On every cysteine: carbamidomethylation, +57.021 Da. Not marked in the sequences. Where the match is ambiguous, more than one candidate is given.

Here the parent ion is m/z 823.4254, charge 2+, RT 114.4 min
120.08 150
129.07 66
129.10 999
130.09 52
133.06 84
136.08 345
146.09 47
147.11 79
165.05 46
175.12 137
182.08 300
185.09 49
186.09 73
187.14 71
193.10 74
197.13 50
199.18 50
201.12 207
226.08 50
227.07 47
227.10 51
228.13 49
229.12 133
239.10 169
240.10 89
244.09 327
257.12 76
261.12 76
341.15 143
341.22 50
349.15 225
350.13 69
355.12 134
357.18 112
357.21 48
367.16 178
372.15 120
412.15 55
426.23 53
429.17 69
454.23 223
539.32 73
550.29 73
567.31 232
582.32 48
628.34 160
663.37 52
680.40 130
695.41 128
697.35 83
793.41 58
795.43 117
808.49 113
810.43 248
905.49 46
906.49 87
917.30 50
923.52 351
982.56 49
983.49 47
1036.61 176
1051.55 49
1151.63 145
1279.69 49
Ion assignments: {"y1 +Y": 182.08, "y2 +G": 239.10, "y3 +Q": 367.16, "b2 +DL": 229.12, "b3 +K": 357.21, "b6 +PEN": 697.35, "b7 +L": 810.43, "b8 +L": 923.52, "b9 +I": 1036.61, "b10 +D": 1151.63, "b11 +Q": 1279.69, "y3-H2O": 349.15, "y3-NH3": 350.13, "b7-NH3": 793.41, "b8-NH3": 906.49, "b10-H2O++": 567.31, "a2": 201.12, "int PEN": 341.15, "int NLL": 341.22, "int ENL": 357.18, "int DQQ": 372.15, "int DQQG": 429.17, "int PENL": 454.23, "int PENLLI": 680.40, "Y immonium": 136.08}
Putative peptide: DLKPENLLIDQQGY (0.99)
Theoretical neutral mass: 1644.8359 Da
Bond coverage: 10 of 13
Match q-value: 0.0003
Order not fixed by the main ion series: D1-L2, P4-N6

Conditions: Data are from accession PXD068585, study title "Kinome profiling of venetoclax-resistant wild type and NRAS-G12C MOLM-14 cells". Sample: Homo sapiens. Sample details: strain: MOLM-14; material: cells; genotype: NRAS G12C; extract: multiplexed kinase inhibitor bead enrichment. Protein digestion was performed with trypsin. Instrument: Q Exactive HF; fragmentation: HCD.